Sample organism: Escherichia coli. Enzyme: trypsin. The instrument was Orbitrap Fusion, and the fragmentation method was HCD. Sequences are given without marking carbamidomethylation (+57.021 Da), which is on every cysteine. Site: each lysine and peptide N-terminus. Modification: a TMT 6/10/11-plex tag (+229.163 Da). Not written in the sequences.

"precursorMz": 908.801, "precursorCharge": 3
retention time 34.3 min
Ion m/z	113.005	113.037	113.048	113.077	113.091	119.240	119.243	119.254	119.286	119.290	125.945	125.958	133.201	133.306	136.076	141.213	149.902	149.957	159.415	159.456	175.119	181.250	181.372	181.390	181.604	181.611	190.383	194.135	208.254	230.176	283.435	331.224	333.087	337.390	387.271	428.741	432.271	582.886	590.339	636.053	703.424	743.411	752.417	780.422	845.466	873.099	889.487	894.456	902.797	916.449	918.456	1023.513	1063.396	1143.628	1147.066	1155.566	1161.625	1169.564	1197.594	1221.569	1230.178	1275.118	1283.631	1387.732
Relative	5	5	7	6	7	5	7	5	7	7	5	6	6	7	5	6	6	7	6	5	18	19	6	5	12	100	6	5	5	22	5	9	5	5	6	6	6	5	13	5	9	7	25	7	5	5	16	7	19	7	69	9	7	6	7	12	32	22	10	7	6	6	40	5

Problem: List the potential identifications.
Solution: TTGTLADGCDVSRPGNLTYEIVR [almost certain, 99%]

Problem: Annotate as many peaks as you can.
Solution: [(918.46, "y16^2"), (1161.63, "y10"), (752.42, "y13^2"), (1169.56, "b20^2"), (902.80, "prec-H2O^3"), (175.12, "y1"), (889.49, "b7"), (590.34, "b4"), (1197.59, "y22^2"), (1023.51, "b18^2"), (331.22, "b1"), (703.42, "b5"), (743.41, "y13-H2O^2"), (1221.57, "b10"), (916.45, "b16^2"), (780.42, "y6"), (1147.07, "y21^2"), (432.27, "b2"), (387.27, "y3"), (1143.63, "y10-H2O"), (136.08, "imm Y"), (333.09, "int DGC"), (1387.73, "y12-NH3")]